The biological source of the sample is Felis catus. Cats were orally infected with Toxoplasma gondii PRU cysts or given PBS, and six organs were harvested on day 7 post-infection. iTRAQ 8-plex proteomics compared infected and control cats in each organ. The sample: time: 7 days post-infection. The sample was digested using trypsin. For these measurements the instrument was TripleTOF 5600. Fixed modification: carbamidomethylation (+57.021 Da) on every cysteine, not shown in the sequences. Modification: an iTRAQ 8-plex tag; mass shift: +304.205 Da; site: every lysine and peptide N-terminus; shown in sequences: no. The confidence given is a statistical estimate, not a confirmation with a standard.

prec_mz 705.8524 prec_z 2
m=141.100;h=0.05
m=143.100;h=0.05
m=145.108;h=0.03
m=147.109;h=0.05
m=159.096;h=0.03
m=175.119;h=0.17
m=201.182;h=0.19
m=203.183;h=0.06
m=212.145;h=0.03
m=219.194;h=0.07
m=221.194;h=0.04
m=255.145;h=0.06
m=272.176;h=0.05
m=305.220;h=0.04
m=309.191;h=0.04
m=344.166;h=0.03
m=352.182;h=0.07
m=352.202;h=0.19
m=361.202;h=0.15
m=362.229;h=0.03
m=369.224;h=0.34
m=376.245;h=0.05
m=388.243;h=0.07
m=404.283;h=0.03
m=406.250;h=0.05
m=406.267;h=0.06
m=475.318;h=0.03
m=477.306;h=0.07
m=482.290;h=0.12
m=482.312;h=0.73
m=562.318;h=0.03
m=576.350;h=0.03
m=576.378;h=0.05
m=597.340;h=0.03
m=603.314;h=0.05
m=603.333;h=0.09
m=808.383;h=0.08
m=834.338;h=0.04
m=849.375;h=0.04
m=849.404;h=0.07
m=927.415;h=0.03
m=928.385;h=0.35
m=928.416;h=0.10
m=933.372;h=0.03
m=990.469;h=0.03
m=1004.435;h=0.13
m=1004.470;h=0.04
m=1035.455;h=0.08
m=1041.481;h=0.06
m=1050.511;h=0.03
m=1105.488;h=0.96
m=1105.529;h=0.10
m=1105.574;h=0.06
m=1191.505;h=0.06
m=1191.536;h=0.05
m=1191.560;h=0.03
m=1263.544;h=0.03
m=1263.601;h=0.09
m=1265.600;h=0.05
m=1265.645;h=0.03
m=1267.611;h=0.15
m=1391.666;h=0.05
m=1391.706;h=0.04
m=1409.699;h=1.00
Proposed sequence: AADMDLEWR (prob. 0.90)
Modifications: only the fixed ones; Monoisotopic mass: 1409.6916 Da; Share of listed intensity explained: 11%; Bonds covered: 5 of 8; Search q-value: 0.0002; Organism: Felis catus; Measured neutral mass: 1409.690 Da; Order not fixed by the main ion series: A2-D3, M4-D5, L6-E7
Peak identities: y1 (175.12) | y2-NH3 (344.17) | y2 (361.20) | b1 (376.25) | b3 (562.32) | y4 (603.33) | b5 (808.38) | y6 (849.40) | y8 (1035.46) | b7 (1050.51)